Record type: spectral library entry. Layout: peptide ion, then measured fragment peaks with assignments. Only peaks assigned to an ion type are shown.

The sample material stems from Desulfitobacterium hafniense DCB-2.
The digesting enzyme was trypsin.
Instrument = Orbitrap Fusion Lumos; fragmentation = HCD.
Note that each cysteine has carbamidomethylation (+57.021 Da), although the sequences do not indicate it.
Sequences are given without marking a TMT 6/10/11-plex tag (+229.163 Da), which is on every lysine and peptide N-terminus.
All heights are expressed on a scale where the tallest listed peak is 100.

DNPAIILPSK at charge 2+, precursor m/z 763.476
230.171 100% <cleaved tag>
345.199 24% <b1>
376.278 45% <y1>
431.247 15% <a2>
459.244 29% <b2>
560.364 55% <y3>
599.339 11% <a4>
627.334 31% <b4>
673.448 21% <y4>
712.423 17% <a5>
740.421 35% <b5>
768.522 16% <y5-H2O>
786.530 22% <y5>
853.500 27% <b6>
966.589 18% <b7>
Posterior probability: 0.99

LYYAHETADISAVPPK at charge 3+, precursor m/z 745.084
110.072 43% <H immonium>
136.076 3% <Y immonium>
201.124 3% <internal IS>
209.104 3% <internal AH>
230.171 29% <cleaved tag>
237.169 6% <y2^2+>
267.110 5% <internal HE>
285.696 10% <y3^2+>
288.120 3% <internal TAD>
315.261 4% <a1>
343.256 10% <b1>
359.250 3% <y1-NH3>
376.277 83% <y1>
417.163 2% <internal ETAD>
439.244 36% <b5^2+>
473.331 69% <y2>
503.766 50% <b6^2+>
506.320 17% <b2>
545.284 20% <b7-H2O^2+>
552.373 5% <y3-H2O>
554.290 30% <b7^2+>
570.384 100% <y3>
580.803 10% <b8-H2O^2+>
589.808 10% <b8^2+>
638.316 16% <b9-H2O^2+>
641.388 6% <a3>
647.322 87% <b9^2+>
669.383 36% <b3>
669.452 8% <y4>
703.864 3% <b10^2+>
704.364 4% <b10^2+ iso1>
712.427 6% <a4>
738.374 19% <b11-H2O^2+>
740.421 94% <b4>
747.380 4% <b11^2+>
747.881 4% <b11^2+ iso1>
773.892 4% <b12-H2O^2+>
827.521 5% <y6>
849.484 7% <a5>
877.480 17% <b5>
1006.522 11% <b6>
1107.574 3% <b7>
1293.633 6% <b9>
Posterior probability: 0.99

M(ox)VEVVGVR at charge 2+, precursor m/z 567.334
158.093 5% <y1-NH3>
175.120 15% <y1>
230.171 32% <cleaved tag>
257.162 2% <y2-NH3>
314.184 5% <y3-NH3>
377.208 2% <b1>
412.278 3% <b2-CH4SO>
413.252 2% <y4-NH3>
430.279 2% <y4>
529.348 6% <y5>
535.335 100% <precursor-CH4SO^2+>
541.321 10% <b3-CH4SO>
605.320 3% <b3>
640.390 12% <b4-CH4SO>
658.391 3% <y6>
704.388 3% <b4>
739.457 6% <b5-CH4SO>
757.458 8% <y7>
796.479 12% <b6-CH4SO>
860.479 2% <b6>
Posterior probability: 0.99

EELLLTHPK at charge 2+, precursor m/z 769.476
110.072 13% <H immonium>
230.171 64% <cleaved tag>
331.220 6% <a1>
359.214 12% <b1>
376.277 19% <y1>
460.262 11% <a2>
473.330 100% <y2>
488.257 33% <b2>
573.346 7% <a3>
601.342 35% <b3>
610.389 7% <y3>
686.431 3% <a4>
711.438 10% <y4>
714.426 35% <b4>
824.521 6% <y5>
827.511 29% <b5>
910.548 23% <b6-H2O>
928.558 20% <b6>
937.606 4% <y6>
1037.626 5% <a7>
1047.608 5% <b7-H2O>
1065.616 7% <b7>
1179.725 4% <y8>
Posterior probability: 0.99

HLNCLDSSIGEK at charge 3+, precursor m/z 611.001
133.044 9% <C(cam) immonium>
230.172 23% <cleaved tag>
246.129 5% <internal CL-CO>
274.124 2% <internal CL>
275.083 3% <internal NC>
297.684 22% <b3^2+>
339.237 4% <a1>
367.232 29% <b1>
369.186 2% <b4-NH3^2+>
376.279 25% <y1>
377.700 41% <b4^2+>
388.168 2% <internal LNC>
389.152 4% <internal CLD>
434.242 4% <b5^2+>
452.322 3% <a2>
480.317 20% <b2>
483.243 5% <b6-NH3^2+>
487.312 2% <y2-H2O>
491.756 21% <b6^2+>
505.322 15% <y2>
526.267 5% <b7-H2O^2+>
535.273 2% <b7^2+>
544.334 3% <y3-H2O>
562.344 100% <y3>
566.366 3% <a3>
594.361 32% <b3>
675.429 18% <y4>
726.398 7% <a4>
754.393 17% <b4>
762.462 10% <y5>
839.483 3% <a5>
849.495 9% <y6>
867.478 4% <b5>
964.522 8% <y7>
982.505 9% <b6>
1069.538 2% <b7>
1128.576 2% <a8>
1138.560 6% <b8-H2O>
1139.562 7% <b8-H2O iso1>
1156.570 2% <b8>
1157.573 2% <b8 iso1>
Posterior probability: 0.99